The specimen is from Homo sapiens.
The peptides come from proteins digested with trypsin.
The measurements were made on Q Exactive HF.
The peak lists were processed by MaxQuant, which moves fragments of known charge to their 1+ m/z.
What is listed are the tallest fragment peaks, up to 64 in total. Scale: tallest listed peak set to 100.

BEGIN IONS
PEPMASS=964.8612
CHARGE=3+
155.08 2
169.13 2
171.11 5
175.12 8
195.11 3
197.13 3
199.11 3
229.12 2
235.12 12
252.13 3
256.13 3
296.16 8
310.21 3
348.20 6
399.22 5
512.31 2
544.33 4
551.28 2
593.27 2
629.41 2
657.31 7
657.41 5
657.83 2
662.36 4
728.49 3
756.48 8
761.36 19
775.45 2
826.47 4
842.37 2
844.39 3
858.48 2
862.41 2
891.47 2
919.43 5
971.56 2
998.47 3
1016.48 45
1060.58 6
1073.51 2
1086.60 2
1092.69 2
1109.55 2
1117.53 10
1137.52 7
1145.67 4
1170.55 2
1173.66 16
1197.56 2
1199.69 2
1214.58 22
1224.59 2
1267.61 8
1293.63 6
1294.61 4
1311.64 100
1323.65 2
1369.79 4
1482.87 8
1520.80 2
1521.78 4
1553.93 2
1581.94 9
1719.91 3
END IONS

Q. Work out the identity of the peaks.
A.
175.12: y1 +R
593.27: y5
761.36: y7 +PA
862.41: y8 +T
919.43: y9 +G
1016.48: y10 +P
1117.53: y11 +T
1214.58: y12 +P
1311.64: y13 +P
1719.91: y17
171.11: b2 +GI
399.22: b4 +ID
512.31: b5 +L
826.47: b8 +SQV
1060.58: b10 +PH
1173.66: b11 +L
1369.79: b13 +PV
1482.87: b14 +L
1581.94: b15 +V
844.39: y8-H2O
998.47: y10-H2O
1197.56: y12-NH3
1293.63: y13-H2O
1294.61: y13-NH3
1145.67: a11
155.08: internal PG
169.13: internal VP-CO
195.11: internal PP
197.13: internal VP
199.11: internal PT
229.12: internal ID
235.12: internal PH
256.13: internal TPG
296.16: internal PPT
310.21: internal LPV
348.20: internal PHL
544.33: internal PHLPV
551.28: internal PPTPGT
657.41: internal PHLPVL

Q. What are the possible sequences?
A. GIIDLSQVPHLPVLVPPTPGTPATAMDR
Assignment confidence: almost certain

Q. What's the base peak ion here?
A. Ion y13 is the peak at m/z 1311.64: the last 13 residues (PPTPGTPATAMDR), charge 1+.

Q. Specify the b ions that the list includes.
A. b2, b4, b5, b8, b10, b11, b13, b14 and b15.